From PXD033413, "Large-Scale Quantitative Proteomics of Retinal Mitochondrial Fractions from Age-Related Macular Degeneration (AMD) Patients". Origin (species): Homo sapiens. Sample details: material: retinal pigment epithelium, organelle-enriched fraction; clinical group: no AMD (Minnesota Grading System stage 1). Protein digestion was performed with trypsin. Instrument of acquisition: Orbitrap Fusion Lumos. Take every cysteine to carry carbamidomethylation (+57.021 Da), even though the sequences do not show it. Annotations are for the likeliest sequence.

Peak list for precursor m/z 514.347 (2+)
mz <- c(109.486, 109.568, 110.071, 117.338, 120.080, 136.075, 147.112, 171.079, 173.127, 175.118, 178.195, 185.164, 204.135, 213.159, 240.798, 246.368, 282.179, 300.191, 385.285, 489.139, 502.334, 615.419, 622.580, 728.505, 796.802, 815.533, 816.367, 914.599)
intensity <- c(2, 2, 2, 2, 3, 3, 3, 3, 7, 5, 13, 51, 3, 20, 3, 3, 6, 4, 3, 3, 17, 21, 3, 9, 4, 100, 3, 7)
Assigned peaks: 175.12 (y1), 502.33 (y4), 615.42 (y5), 728.51 (y6), 815.53 (y7), 914.60 (y8), 213.16 (b2), 300.19 (b3), 282.18 (b3-18), 185.16 (a2)
Proposed sequence: LVSLITLLR (very strong)
Elemental formula: C48H90N12O12
Calculated mass: 1026.6801 Da
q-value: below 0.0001
From protein: Sorting nexin-14 (SNX14, Q9Y5W7)
Neutral mass: 1026.679 Da